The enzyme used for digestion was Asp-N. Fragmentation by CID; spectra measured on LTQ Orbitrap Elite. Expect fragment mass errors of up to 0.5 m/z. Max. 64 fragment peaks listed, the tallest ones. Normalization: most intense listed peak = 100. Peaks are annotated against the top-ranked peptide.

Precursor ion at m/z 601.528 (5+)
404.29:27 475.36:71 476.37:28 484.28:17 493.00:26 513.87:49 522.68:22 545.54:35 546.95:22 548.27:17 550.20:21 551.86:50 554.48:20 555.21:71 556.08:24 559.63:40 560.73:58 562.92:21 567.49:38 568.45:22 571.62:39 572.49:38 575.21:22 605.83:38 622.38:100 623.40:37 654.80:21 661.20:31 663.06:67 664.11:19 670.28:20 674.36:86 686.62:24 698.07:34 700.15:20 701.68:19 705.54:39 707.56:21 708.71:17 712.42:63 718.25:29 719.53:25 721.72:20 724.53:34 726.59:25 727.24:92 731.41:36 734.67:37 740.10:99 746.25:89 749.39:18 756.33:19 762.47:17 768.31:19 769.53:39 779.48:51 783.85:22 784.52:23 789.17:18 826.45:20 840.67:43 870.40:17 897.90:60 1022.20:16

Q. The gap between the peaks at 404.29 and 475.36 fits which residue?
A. The match is alanine (A): gap 71.07, residue mass 71.04.

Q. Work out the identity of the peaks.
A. y3 at 404.29; y4 at 475.36; y4 iso1 at 476.37; b10^2+ or y8^2+ at 493.00; y5 at 622.38; y5 iso1 at 623.40; y17^3+ or b19^3+ at 674.36; y18^3+ at 698.07; b20^3+ at 712.42; y12^2+ at 719.53; b14^2+ at 734.67; y6 at 769.53; b8 at 826.45; b16^2+ at 840.67; y7 at 870.40; b17^2+ at 897.90

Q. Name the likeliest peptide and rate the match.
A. DGERLVGVSAKRQAVINPENTFFATKR 0.99

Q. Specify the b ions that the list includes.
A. b8, b14, b16, b17 and b20.

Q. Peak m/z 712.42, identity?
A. For m/z 712.42, the assignment is b20^3+: the first 20 residues (DGERLVGVSAKRQAVINPEN), charge 3+.

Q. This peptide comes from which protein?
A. Iron-sulfur cluster biogenesis chaperone, mitochondrial (ssc1, P22774), residues 93 to 119.